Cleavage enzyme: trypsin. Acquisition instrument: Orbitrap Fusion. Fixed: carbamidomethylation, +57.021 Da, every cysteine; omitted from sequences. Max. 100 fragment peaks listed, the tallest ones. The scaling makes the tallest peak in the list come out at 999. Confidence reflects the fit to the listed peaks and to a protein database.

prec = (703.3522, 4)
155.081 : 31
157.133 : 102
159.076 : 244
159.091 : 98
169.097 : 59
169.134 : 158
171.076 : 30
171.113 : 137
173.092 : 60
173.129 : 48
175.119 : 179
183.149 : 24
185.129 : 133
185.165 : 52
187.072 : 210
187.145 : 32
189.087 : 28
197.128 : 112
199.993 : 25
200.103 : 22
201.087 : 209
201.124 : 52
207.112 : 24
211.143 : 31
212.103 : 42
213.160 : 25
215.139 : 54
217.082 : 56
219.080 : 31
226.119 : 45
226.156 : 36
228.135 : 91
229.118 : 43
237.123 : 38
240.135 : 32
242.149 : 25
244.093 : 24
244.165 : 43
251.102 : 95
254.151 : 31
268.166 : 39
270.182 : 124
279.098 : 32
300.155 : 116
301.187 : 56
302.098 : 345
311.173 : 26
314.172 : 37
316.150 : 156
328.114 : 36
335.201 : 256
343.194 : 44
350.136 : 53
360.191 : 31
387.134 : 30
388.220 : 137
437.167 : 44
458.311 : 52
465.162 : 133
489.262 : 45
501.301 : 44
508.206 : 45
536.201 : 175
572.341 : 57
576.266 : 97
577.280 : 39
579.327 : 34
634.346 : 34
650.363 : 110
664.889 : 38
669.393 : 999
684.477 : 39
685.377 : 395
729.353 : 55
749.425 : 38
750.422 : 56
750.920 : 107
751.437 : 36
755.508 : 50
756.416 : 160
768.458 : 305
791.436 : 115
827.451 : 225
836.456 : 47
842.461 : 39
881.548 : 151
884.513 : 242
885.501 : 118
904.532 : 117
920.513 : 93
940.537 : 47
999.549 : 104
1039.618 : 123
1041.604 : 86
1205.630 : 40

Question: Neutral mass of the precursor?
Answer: Neutral mass: 2809.380 Da; formula: (m/z − 1.00728) × 4.

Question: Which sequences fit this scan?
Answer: DADYAPVYTDTLSLDMGTIVPAISGPK [secure]

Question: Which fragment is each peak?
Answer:
159.076 a2
187.072 b2
226.156 y2-H2O
242.149 y5-H2O^2
244.165 y2
268.166 int APV
301.187 y3
302.098 b3
316.150 int SLD
335.201 y7^2
350.136 int ADY
360.191 int PVY
388.220 y4
437.167 a4
465.162 b4
501.301 y5
508.206 a5
536.201 b5
572.341 y6
576.266 int PVYTD
634.346 y13-H2O^2
669.393 y7
751.437 y8-NH3
768.458 y8
791.436 y16-NH3^2
881.548 y9
1039.618 y11
Likely co-fragmented peptide: AEVAGPGFLNLTLAAPVWQR [z=3] - y1 175.119, b2 201.087, b3 300.155, y5 685.377, b8 729.353, y6 756.416, y7 827.451, y8 940.537